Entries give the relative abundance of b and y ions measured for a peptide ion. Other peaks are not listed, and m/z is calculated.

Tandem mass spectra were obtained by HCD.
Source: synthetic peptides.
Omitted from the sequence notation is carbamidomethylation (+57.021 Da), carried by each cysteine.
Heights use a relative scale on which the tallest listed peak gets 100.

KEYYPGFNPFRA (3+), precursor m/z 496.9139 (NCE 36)
-----
1. 245.642;19 = y4 2+
2. 246.156;6 = y2
3. 258.145;9 = b2
4. 341.166;1 = b5 2+
5. 376.198;5 = y6 2+
6. 393.224;18 = y3
7. 421.208;12 = b3
8. 490.277;100 = y4
9. 584.271;30 = b4
10. 604.320;31 = y5
11. 616.298;5 = y10 2+
12. 738.346;26 = b6
13. 751.389;6 = y6
14. 808.410;9 = y7
15. 885.414;6 = b7
16. 905.463;2 = y8
17. 999.457;1 = b8
-----

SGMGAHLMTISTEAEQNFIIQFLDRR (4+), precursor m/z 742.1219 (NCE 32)
-----
1. 145.061;4 = b2
2. 166.114;7 = y2 2+
3. 175.119;12 = y1
4. 276.101;2 = b3
5. 280.169;1 = y4 2+
6. 331.220;30 = y2
7. 393.175;3 = b8 2+
8. 417.733;2 = y6 2+
9. 443.699;6 = b9 2+
10. 474.275;5 = y7 2+
11. 500.241;4 = b10 2+
12. 530.817;5 = y8 2+
13. 541.219;8 = b6
14. 543.757;4 = b11 2+
15. 559.331;4 = y4
16. 604.351;9 = y9 2+
17. 627.327;3 = y15 3+
18. 654.303;14 = b7
19. 661.372;25 = y10 2+
20. 725.402;38 = y11 2+
21. 785.343;19 = b8
22. 789.923;48 = y12 2+
23. 825.442;100 = y13 2+
24. 886.391;41 = b9
25. 889.963;51 = y14 2+
26. 940.487;37 = y15 2+
27. 984.003;65 = y16 2+
28. 999.475;13 = b10
29. 1040.545;7 = y17 2+
30. 1086.507;5 = b11
31. 1091.069;3 = y18 2+
32. 1156.589;4 = y19 2+
33. 1213.131;2 = y20 2+
-----

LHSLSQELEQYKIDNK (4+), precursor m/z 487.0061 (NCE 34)
-----
1. 147.113;56 = y1
2. 251.150;100 = b2
3. 261.156;100 = y2
4. 269.653;10 = b5 2+
5. 338.182;67 = b3
6. 376.183;29 = y3
7. 390.716;5 = y6 2+
8. 451.266;38 = b4
9. 454.745;8 = y7 2+
10. 489.267;44 = y4
11. 519.267;37 = y8 2+
12. 538.298;27 = b5
13. 575.809;42 = y9 2+
14. 583.296;5 = b10 2+
15. 617.362;37 = y5
16. 640.330;25 = y10 2+
17. 666.357;16 = b6
18. 780.425;40 = y6
19. 795.400;17 = b7
20. 908.484;17 = y7
21. 1037.526;14 = y8
-----

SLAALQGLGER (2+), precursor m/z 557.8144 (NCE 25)
-----
1. 175.119;12 = y1
2. 201.123;92 = b2
3. 272.160;57 = b3
4. 304.162;6 = y2
5. 330.177;5 = y6 2+
6. 343.198;56 = b4
7. 361.183;31 = y3
8. 386.719;11 = y7 2+
9. 456.282;14 = b5
10. 457.756;32 = y9 2+
11. 474.267;11 = y4
12. 531.289;92 = y5
13. 584.340;11 = b6
14. 659.347;100 = y6
15. 772.431;57 = y7
16. 843.468;49 = y8
17. 914.505;66 = y9
-----

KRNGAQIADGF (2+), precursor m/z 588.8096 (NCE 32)
-----
1. 166.086;68 = y1
2. 223.108;65 = y2
3. 264.156;4 = b5 2+
4. 285.203;3 = b2
5. 328.185;33 = b6 2+
6. 338.135;18 = y3
7. 384.727;43 = b7 2+
8. 399.246;6 = b3
9. 409.172;9 = y4
10. 420.246;32 = b8 2+
11. 456.268;5 = b4
12. 477.759;100 = b9 2+
13. 506.270;16 = b10 2+
14. 522.256;4 = y5
15. 527.305;19 = b5
16. 650.314;2 = y6
17. 655.363;76 = b6
18. 768.448;55 = b7
19. 839.485;57 = b8
20. 954.512;39 = b9
21. 1011.533;24 = b10
22. 1048.517;6 = y10
-----

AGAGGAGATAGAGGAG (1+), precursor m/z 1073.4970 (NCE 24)
-----
1. 257.124;2 = b4
2. 314.146;7 = b5
3. 332.156;2 = y5
4. 385.183;12 = b6
5. 389.178;10 = y6
6. 442.204;8 = b7
7. 460.215;17 = y7
8. 513.242;33 = b8
9. 561.263;63 = y8
10. 614.289;72 = b9
11. 632.300;15 = y9
12. 685.326;85 = b10
13. 689.321;42 = y10
14. 742.348;42 = b11
15. 760.358;12 = y11
16. 813.385;97 = b12
17. 817.380;15 = y12
18. 870.406;45 = b13
19. 874.401;28 = y13
20. 927.428;38 = b14
21. 945.438;15 = y14
22. 998.465;100 = b15
23. 1002.460;4 = y15
-----

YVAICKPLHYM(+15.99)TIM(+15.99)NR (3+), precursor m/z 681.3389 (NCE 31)
-----
1. 175.119;32 = y1
2. 263.139;100 = b2
3. 289.162;5 = y2
4. 334.176;84 = b3
5. 436.197;8 = y3
6. 480.717;7 = y7 2+
7. 541.794;5 = b9 2+
8. 650.329;19 = y5
9. 654.315;76 = y10 2+
10. 718.363;36 = y11 2+
11. 797.364;16 = y6
12. 798.378;87 = y12 2+
13. 832.439;16 = b7
14. 854.920;38 = y13 2+
15. 890.439;95 = y14 2+
16. 960.428;21 = y7
17. 1082.582;7 = b9
18. 1097.487;10 = y8
19. 1307.624;27 = y10
-----

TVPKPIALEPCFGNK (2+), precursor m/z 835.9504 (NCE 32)
-----
1. 147.113;4 = y1
2. 201.123;12 = b2
3. 261.156;4 = y2
4. 318.177;6 = y3
5. 465.246;6 = y4
6. 623.318;29 = y11 2+
7. 625.276;2 = y5
8. 687.366;8 = y12 2+
9. 722.329;77 = y6
10. 735.892;29 = y13 2+
11. 785.427;2 = y14 2+
12. 851.372;16 = y7
13. 949.572;2 = b9
14. 964.456;12 = y8
15. 1035.493;34 = y9
16. 1148.577;8 = y10
17. 1245.630;100 = y11
18. 1373.725;4 = y12
19. 1470.777;11 = y13
-----

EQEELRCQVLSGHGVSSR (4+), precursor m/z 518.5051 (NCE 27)
-----
1. 175.119;1 = y1
2. 258.108;4 = b2
3. 262.151;1 = y2
4. 300.495;1 = y9 3+
5. 321.670;5 = y6 2+
6. 333.517;1 = y10 3+
7. 349.183;3 = y3
8. 350.180;5 = y7 2+
9. 393.696;16 = y8 2+
10. 429.547;1 = y12 3+
11. 448.251;3 = y4
12. 450.238;47 = y9 2+
13. 473.208;1 = b7 2+
14. 481.581;56 = y13 3+
15. 499.773;18 = y10 2+
16. 505.273;13 = y5
17. 519.276;69 = y14 3+
18. 562.290;51 = y15 3+
19. 563.802;3 = y11 2+
20. 586.772;1 = b9 2+
21. 605.304;100 = y16 3+
22. 643.314;1 = b10 2+
23. 643.817;6 = y12 2+
24. 647.990;3 = y17 3+
25. 699.353;3 = y7
26. 786.385;8 = y8
27. 899.469;2 = y9
28. 907.452;1 = y16 2+
29. 998.538;1 = y10
-----